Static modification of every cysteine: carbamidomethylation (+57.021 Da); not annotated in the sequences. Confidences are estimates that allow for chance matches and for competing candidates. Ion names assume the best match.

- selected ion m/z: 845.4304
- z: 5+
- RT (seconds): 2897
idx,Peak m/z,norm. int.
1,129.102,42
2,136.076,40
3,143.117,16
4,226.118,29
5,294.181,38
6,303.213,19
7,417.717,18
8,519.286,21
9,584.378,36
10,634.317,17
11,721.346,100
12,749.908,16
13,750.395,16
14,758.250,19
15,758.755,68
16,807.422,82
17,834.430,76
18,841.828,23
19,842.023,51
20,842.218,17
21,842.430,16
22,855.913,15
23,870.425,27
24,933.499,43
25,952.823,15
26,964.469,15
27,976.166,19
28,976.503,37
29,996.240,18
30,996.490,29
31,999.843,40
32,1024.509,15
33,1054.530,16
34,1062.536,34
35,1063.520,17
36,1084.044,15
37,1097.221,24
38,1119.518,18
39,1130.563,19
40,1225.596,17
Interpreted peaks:
y2 +KR	303.213
y4 +SE	519.286
y5 +D	634.317
y6 +S	721.346
y7 +L	834.430
y7²⁺	417.717
y8 +V	933.499
y9 +E	1062.536
y10 +Y	1225.596
y17²⁺	964.469
y23³⁺	870.425
b13²⁺	749.908
b14²⁺ +D	807.422
b19²⁺	1084.044
b26³⁺	976.166
b27³⁺ +A	999.843
b29³⁺ +YE	1097.221
prec-NH3⁵⁺	841.828
int(PQ)	226.118
Imm-Y	136.076
prec-NH3⁵⁺ iso1	842.023
prec-NH3⁵⁺ iso2	842.218
b26³⁺ iso1	976.503
Match: KLALQLHPDRNPDDPQAQEKFQDLGAAYEVLSDSEKR picked at isotope +1
Probability: 0.90
Modifications: none
Formula: C183H289N53O62
Intensity explained: 65%
Taxon: Homo sapiens
Observed mass: 4222.116 Da (M+1 peak)
Stretches of unproven order: K1-D13, P15-E19, F21-A26, S34-E35, K36-R37

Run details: The material is from Homo sapiens. Enzyme used for proteolysis: trypsin. Ions fragmented via HCD.